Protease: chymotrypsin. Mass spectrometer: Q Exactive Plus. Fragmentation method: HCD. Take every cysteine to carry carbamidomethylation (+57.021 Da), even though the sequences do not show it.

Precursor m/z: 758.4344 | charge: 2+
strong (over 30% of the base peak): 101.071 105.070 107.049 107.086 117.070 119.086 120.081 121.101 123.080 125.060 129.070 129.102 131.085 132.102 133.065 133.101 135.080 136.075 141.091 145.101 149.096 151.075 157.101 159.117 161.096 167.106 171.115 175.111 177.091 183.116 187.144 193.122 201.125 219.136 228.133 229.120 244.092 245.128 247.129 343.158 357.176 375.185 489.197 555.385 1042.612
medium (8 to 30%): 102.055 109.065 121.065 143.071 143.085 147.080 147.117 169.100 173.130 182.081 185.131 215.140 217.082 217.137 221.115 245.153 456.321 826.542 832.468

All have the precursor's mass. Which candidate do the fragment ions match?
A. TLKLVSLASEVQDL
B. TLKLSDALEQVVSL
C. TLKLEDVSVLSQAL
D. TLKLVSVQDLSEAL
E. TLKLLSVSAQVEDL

A
Looking at matched b and y ions, we get 8 for A, 4 for B, 3 for C, 4 for D and 4 for E.

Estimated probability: 0.99
Annotated peaks: 132.102 -> y1, 247.129 -> y2, 375.185 -> y3, 215.140 -> b2, 456.321 -> b4, 555.385 -> b5, 826.542 -> b8, 1042.612 -> b10, 229.120 -> y2-18, 357.176 -> y3-18, 187.144 -> a2, 101.071 -> immonium Q, 102.055 -> immonium E